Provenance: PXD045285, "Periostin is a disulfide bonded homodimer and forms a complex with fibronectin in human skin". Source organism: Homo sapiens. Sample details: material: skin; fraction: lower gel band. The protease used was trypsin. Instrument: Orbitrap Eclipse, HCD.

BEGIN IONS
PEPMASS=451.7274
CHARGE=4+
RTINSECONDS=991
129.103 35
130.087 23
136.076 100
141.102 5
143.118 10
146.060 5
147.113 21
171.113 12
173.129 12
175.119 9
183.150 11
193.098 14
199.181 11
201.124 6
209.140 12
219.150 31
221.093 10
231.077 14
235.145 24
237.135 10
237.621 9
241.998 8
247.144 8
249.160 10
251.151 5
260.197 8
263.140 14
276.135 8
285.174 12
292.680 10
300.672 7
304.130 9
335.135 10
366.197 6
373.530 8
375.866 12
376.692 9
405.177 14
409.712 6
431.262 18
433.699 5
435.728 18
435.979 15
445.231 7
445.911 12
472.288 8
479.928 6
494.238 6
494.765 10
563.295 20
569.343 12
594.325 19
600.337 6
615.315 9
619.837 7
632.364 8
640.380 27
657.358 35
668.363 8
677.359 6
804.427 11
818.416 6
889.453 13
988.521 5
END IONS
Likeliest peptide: M[Oxidation]GYTPLHVASHYGNIK
ID confidence: 0.99
PTMs: oxidation on M1
Formula: C81H122N22O23S
Error: +1.7 ppm
Bonds covered: 11 of 15
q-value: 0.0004
Protein: Ankyrin-1 (ANK1, P16157)
Organism: Homo sapiens
Precursor neutral mass: 1802.880 Da
Residues the ladder does not order: M1-T4, G13-N14
Explained peaks: y_1-H2O at 129.103; y_1-NH3 at 130.087; Y immonium at 136.076; y_1 at 147.113; y_2 at 260.197; b_3-CH4SO at 304.130; internal YGN at 335.135; y_6(2+) at 366.197; y_10(3+) at 375.866; b_4-CH4SO at 405.177; y_7(2+) at 409.712; y_4 at 431.262; prec-CH4SO(4+) at 435.728; prec-CH4SO(4+) M+1 at 435.979; y_8(2+) at 445.231; y_12(3+) at 445.911; y_9(2+) at 494.765; y_10(2+) at 563.295; y_5 at 594.325; b_6-CH4SO at 615.315; y_11(2+) at 619.837; y_12(2+) at 668.363; y_7 at 818.416; y_8 at 889.453; y_9 at 988.521